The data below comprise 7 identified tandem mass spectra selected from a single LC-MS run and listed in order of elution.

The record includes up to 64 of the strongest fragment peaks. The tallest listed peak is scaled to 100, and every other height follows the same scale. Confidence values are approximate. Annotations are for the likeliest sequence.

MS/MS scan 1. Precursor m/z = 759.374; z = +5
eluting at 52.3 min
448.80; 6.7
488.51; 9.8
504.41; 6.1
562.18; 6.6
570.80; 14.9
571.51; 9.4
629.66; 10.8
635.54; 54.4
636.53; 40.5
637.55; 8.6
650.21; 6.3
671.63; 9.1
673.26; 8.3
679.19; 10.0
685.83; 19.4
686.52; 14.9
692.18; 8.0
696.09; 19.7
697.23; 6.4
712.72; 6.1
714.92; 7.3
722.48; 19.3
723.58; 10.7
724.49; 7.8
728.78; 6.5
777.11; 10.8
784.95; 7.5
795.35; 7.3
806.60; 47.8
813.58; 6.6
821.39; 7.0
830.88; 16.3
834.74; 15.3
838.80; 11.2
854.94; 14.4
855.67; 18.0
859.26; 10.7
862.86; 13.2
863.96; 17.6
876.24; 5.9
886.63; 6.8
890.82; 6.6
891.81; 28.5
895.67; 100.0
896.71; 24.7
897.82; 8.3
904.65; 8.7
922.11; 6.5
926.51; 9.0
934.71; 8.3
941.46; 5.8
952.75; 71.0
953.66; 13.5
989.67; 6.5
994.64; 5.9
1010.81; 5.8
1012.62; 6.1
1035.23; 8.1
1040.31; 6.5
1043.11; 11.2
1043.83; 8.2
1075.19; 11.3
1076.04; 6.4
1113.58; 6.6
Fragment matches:
m/z 488.51: y4
m/z 722.48: y6
m/z 806.60: y15²⁺
m/z 926.51: y26³⁺
m/z 813.58: b7
m/z 922.11: b17²⁺
m/z 1043.11: b19²⁺
m/z 696.09: b19³⁺
m/z 723.58: y6 13C
Interpretation: SQENILQGFSTSHKEGVNQPAAVVMEDSSPHEALR (strong)
Organism: Homo sapiens
Observed mass: 3791.834 Da

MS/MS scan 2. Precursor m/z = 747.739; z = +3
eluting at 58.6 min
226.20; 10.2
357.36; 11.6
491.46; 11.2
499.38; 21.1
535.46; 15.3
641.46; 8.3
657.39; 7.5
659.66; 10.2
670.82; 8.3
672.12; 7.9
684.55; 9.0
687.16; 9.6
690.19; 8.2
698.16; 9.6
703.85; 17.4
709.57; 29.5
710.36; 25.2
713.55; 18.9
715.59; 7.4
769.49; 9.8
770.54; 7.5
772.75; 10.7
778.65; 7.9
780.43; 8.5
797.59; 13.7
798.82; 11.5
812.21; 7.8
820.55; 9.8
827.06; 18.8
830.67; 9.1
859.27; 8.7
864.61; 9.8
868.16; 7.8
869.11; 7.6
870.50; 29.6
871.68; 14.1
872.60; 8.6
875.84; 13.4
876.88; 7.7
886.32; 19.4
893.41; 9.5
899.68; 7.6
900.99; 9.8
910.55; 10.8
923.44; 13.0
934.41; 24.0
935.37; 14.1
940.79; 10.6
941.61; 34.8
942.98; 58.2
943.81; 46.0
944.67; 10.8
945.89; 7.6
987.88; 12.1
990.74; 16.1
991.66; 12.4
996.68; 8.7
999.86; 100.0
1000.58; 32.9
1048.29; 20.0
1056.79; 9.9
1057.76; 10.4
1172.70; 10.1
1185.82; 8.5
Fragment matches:
m/z 491.46: y4
m/z 769.49: y6
m/z 870.50: y7
m/z 941.61: y8
m/z 535.46: y9²⁺
m/z 772.75: y13²⁺
m/z 886.32: y15²⁺
m/z 942.98: y16²⁺
m/z 999.86: y17²⁺
m/z 357.36: b3
m/z 797.59: b7
m/z 910.55: b8
m/z 1057.76: b9
m/z 1172.70: b10
m/z 996.68: b17²⁺
m/z 1048.29: b18²⁺
m/z 657.39: y11-H2O²⁺
m/z 226.20: b2-H2O
m/z 987.88: b17-H2O²⁺
m/z 871.68: y7 13C
Interpretation: DKLNNLVLFDKATYDKLCK (strong)
Organism: Homo sapiens
Observed mass: 2240.195 Da

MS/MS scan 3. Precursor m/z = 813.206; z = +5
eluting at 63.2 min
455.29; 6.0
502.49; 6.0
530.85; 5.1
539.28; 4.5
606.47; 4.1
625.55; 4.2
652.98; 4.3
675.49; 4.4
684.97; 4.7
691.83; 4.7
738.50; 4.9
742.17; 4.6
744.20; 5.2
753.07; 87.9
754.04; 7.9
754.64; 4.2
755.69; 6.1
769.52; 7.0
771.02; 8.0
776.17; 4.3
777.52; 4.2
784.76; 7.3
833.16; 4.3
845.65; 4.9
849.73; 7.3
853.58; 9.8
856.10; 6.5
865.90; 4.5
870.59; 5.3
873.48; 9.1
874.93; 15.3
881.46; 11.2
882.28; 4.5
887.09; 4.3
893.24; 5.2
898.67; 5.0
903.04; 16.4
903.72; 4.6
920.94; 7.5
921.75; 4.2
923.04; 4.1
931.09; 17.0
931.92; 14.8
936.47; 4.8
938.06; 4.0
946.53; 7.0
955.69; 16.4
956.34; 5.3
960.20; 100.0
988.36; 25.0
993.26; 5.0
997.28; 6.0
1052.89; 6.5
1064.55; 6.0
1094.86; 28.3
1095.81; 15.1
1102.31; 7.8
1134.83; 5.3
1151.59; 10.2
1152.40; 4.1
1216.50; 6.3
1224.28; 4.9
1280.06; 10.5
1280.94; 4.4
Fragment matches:
m/z 946.53: y9
m/z 753.07: y14²⁺
m/z 881.46: y16²⁺
m/z 455.29: b4
m/z 1094.86: b20²⁺
m/z 1280.06: b23²⁺
m/z 853.58: b23³⁺
Interpretation: ILDILGETCKSEPVKEESSELEQPFAQDTSSVGPDRK (strong)
Observed mass: 4060.994 Da

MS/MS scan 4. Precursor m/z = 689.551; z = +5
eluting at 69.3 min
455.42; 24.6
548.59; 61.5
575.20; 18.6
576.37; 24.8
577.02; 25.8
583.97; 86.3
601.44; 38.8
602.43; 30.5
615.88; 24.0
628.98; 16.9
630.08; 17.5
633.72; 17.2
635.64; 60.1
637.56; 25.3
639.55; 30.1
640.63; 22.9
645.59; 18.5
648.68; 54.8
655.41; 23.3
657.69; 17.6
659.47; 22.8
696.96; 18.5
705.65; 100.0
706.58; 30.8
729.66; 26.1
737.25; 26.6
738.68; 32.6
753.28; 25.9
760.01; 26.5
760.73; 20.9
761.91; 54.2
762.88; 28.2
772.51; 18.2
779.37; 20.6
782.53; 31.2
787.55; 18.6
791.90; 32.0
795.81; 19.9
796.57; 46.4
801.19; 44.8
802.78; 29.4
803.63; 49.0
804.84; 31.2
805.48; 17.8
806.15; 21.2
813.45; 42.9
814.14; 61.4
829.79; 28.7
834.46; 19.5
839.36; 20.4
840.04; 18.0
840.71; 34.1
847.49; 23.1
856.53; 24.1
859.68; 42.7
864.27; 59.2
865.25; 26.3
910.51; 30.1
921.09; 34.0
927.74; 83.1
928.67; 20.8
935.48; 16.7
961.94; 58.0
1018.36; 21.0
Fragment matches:
m/z 659.47: y5
m/z 796.57: y6
m/z 455.42: y7²⁺
m/z 864.27: y15²⁺
m/z 637.56: b11²⁺
m/z 859.68: b15²⁺
m/z 961.94: b17²⁺
m/z 1018.36: b18²⁺
m/z 779.37: y6-NH3
Interpretation: MNPPKFSKVEDMAELTCLNEASVLHNLKER (strong)
Organism: Homo sapiens
Observed mass: 3442.719 Da

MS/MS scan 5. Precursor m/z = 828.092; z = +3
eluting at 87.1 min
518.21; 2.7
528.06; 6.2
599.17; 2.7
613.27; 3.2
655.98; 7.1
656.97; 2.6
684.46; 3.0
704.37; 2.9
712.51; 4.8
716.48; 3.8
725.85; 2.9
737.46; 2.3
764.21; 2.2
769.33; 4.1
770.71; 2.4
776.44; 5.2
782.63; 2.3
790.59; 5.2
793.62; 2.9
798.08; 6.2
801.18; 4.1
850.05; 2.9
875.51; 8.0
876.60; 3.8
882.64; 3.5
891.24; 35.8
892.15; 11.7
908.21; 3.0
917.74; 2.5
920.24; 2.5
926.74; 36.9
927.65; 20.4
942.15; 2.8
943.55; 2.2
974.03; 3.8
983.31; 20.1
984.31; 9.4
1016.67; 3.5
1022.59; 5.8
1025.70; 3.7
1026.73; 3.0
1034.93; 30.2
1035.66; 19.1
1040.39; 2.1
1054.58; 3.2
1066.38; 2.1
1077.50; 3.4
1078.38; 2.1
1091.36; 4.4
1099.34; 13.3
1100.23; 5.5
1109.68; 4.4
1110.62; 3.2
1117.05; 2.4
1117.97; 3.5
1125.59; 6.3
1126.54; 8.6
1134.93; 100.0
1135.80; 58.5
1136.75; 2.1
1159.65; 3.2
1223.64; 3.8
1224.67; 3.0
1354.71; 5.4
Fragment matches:
m/z 1054.58: y10
m/z 1125.59: y11
m/z 712.51: y14²⁺
m/z 891.24: y17²⁺
m/z 926.74: y18²⁺
m/z 983.31: y19²⁺
m/z 1034.93: y20²⁺
m/z 1099.34: y21²⁺
m/z 1134.93: y22²⁺
m/z 518.21: b5
m/z 613.27: b6-H2O
Interpretation: TIAECLADELINAAKGSSNSYAIK (strong)
Organism: Homo sapiens
Observed mass: 2481.254 Da

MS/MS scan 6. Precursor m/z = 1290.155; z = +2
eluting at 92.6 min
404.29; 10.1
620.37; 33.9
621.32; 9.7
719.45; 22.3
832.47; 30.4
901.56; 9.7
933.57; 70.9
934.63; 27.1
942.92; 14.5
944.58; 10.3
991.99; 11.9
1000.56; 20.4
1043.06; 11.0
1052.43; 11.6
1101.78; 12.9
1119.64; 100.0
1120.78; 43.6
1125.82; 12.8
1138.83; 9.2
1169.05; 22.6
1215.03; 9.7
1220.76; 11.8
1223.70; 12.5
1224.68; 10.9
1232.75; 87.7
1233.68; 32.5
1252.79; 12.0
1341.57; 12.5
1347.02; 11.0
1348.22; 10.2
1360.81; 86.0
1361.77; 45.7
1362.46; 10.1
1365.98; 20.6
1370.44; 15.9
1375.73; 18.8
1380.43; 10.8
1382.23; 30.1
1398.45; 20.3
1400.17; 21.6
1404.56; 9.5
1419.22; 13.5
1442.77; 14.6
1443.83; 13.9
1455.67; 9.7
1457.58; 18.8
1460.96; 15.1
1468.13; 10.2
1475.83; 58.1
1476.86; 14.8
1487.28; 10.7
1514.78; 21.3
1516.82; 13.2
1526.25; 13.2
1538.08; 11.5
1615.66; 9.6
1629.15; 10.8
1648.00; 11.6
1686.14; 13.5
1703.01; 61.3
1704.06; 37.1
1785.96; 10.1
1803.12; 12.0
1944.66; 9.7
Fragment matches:
m/z 404.29: y3
m/z 620.37: y5
m/z 719.45: y6
m/z 832.47: y7
m/z 933.57: y8
m/z 1119.64: y9
m/z 1232.75: y10
m/z 1360.81: y11
m/z 1475.83: y12
m/z 1703.01: y14
m/z 901.56: y15²⁺
m/z 1000.56: y17²⁺
m/z 1125.82: y19²⁺
m/z 1442.77: b13-H2O
m/z 621.32: y5 13C
m/z 934.63: y8 13C
m/z 1120.78: y9 13C
m/z 1233.68: y10 13C
m/z 1361.77: y11 13C
m/z 1443.83: b13-H2O 13C
m/z 1476.86: y12 13C
m/z 1704.06: y14 13C
Interpretation: NQSFCPTVNLDKLWTLVSEQTR (strong)
Organism: Homo sapiens
Observed mass: 2578.295 Da

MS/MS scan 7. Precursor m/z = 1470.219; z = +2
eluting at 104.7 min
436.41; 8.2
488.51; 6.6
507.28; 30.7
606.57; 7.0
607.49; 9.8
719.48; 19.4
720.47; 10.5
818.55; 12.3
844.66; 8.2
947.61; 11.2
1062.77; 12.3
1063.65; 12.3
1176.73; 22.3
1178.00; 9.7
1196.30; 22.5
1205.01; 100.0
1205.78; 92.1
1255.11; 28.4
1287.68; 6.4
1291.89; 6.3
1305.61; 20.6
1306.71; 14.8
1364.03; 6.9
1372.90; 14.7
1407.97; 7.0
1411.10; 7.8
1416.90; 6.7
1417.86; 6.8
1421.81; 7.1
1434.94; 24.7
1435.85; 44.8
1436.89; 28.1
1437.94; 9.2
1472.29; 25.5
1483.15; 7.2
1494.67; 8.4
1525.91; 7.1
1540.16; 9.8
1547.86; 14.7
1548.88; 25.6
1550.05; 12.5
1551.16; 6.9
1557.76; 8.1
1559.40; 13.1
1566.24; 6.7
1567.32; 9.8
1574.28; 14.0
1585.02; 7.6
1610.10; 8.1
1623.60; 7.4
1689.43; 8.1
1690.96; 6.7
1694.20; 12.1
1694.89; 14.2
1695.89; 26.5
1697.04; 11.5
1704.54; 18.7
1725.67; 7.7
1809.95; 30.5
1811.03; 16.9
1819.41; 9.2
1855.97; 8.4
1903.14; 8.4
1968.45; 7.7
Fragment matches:
m/z 436.41: y4
m/z 507.28: y5
m/z 606.57: y6
m/z 719.48: y7
m/z 818.55: y8
m/z 947.61: y9
m/z 1062.77: y10
m/z 1176.73: y11
m/z 1305.61: y12
m/z 1547.86: y14
m/z 1694.89: y15
m/z 1205.01: y22²⁺
m/z 1287.68: y12-H2O
m/z 720.47: y7 13C
m/z 1306.71: y12 13C
Interpretation: ITAFVPNDGCLNFIEENDEVLVAGFGR (strong)
Organism: Homo sapiens
Observed mass: 2938.423 Da

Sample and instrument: This sample is of Homo sapiens origin. The enzyme used for digestion was trypsin. Recorded with CID fragmentation (instrument: LTQ Orbitrap Velos). MS2 resolution: low (0.5 m/z tolerance).